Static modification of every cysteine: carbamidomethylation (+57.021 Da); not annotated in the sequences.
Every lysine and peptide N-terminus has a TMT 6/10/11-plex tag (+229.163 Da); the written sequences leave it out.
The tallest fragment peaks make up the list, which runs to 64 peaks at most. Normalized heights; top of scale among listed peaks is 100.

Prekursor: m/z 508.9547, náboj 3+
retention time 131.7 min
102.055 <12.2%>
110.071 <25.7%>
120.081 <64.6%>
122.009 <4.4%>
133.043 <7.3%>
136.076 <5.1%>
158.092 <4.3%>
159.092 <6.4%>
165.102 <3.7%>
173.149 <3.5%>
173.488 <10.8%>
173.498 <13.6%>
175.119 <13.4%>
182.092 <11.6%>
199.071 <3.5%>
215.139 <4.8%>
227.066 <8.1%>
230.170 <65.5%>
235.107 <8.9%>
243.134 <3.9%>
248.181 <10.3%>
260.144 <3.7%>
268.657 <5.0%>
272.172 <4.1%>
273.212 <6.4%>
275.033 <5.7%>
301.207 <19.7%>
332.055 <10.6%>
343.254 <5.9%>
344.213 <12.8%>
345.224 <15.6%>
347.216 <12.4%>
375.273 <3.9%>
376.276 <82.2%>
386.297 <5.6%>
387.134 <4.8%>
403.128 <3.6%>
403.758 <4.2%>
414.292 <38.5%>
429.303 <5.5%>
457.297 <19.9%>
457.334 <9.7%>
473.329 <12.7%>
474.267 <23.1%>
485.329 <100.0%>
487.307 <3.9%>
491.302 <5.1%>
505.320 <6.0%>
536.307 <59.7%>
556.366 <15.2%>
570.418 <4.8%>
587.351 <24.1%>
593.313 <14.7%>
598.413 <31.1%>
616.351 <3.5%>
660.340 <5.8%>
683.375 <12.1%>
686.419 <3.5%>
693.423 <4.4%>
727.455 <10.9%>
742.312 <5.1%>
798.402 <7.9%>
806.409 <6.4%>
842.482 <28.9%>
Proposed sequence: ALAIEDFCK
Match probability: 99%
Next best: none found
Chemical formula: C63[13C]8H115N13[15N]2O19S | Calculated monoisotopic mass: 1523.8423 Da | Intensity explained: 61% | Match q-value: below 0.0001 | Precursor neutral mass: 1523.842 Da | Order taken from the database: none
Fragment ions:
102.055 <12.2%> E immonium
110.071 <25.7%> ?
120.081 <64.6%> F immonium
122.009 <4.4%> ?
133.043 <7.3%> C(cam) immonium
136.076 <5.1%> ?
158.092 <4.3%> ?
159.092 <6.4%> ?
165.102 <3.7%> ?
173.149 <3.5%> ?
173.488 <10.8%> ?
173.498 <13.6%> ?
175.119 <13.4%> ?
182.092 <11.6%> ?
199.071 <3.5%> ?
215.139 <4.8%> internal IE-CO
227.066 <8.1%> ?
230.170 <65.5%> cleaved tag
235.107 <8.9%> ?
243.134 <3.9%> internal IE
248.181 <10.3%> ?
260.144 <3.7%> y2-NH3++
268.657 <5.0%> y2++
272.172 <4.1%> ?
273.212 <6.4%> a1
275.033 <5.7%> ?
301.207 <19.7%> b1
332.055 <10.6%> ?
343.254 <5.9%> ?
344.213 <12.8%> ?
345.224 <15.6%> ?
347.216 <12.4%> ?
375.273 <3.9%> ?
376.276 <82.2%> y1
386.297 <5.6%> a2
387.134 <4.8%> ?
403.128 <3.6%> ?
403.758 <4.2%> ?
414.292 <38.5%> b2
429.303 <5.5%> ?
457.297 <19.9%> ?
457.334 <9.7%> a3
473.329 <12.7%> ?
474.267 <23.1%> ?
485.329 <100.0%> b3
487.307 <3.9%> ?
491.302 <5.1%> ?
505.320 <6.0%> ?
536.307 <59.7%> y2
556.366 <15.2%> ?
570.418 <4.8%> a4
587.351 <24.1%> ?
593.313 <14.7%> ?
598.413 <31.1%> b4
616.351 <3.5%> ?
660.340 <5.8%> ?
683.375 <12.1%> y3
686.419 <3.5%> ?
693.423 <4.4%> ?
727.455 <10.9%> b5
742.312 <5.1%> ?
798.402 <7.9%> y4
806.409 <6.4%> ?
842.482 <28.9%> b6

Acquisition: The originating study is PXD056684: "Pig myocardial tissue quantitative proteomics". Organism: Sus scrofa domesticus. Conditions of this sample: strain: Large White; material: myocardial tissue. Peptides were produced with trypsin as the protease. Precursors were fragmented using HCD; instrument: Orbitrap Fusion.